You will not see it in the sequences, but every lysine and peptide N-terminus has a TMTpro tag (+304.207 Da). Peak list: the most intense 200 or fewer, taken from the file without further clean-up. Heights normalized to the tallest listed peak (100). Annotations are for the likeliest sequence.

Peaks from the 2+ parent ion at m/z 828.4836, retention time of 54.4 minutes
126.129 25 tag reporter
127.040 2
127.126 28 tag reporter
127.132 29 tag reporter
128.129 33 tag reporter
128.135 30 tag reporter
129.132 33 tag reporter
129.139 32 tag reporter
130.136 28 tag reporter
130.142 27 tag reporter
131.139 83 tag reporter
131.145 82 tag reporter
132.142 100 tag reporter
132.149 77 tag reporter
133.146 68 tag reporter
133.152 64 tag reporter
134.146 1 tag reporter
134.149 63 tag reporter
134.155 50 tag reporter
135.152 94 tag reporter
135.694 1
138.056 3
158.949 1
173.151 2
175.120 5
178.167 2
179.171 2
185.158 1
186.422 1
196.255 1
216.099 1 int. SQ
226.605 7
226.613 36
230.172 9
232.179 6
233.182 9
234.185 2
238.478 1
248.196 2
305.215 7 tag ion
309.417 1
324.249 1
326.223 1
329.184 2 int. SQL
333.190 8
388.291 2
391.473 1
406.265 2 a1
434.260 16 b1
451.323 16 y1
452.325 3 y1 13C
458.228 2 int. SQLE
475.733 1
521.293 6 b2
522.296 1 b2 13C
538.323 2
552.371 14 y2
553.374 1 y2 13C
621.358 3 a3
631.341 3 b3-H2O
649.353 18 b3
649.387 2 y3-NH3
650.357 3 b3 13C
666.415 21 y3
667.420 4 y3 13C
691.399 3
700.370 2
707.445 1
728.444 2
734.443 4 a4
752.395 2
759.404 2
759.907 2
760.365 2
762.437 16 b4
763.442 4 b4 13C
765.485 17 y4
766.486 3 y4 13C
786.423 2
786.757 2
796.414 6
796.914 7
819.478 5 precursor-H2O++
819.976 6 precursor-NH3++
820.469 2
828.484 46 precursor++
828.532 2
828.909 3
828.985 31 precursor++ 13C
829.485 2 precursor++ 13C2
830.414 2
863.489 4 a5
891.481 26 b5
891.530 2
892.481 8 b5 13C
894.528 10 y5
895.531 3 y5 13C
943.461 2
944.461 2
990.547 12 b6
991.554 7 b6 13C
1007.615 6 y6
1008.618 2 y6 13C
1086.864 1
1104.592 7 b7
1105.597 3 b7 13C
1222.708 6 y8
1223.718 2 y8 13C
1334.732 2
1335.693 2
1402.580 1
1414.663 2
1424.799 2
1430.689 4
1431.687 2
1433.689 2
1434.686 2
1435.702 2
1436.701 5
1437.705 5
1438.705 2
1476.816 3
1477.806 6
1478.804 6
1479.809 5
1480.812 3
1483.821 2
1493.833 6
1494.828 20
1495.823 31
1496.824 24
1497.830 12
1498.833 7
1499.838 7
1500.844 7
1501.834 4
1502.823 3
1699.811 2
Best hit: ESQLEVNTK
Estimated confidence: 0.99
Calculated monoisotopic mass: 1654.9387 Da
Backbone bonds with an ion: 8 of 8
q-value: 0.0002
Organism: Mus musculus
Measured neutral mass: 1654.953 Da

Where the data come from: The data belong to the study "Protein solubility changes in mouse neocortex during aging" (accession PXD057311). Organism: Mus musculus. Conditions of this sample: run type: fraction series; material: neocortex; fraction: basic pH fraction 54. Proteolysis was carried out with trypsin. The fragmentation method was HCD, and the measurements were made on Orbitrap Exploris 480.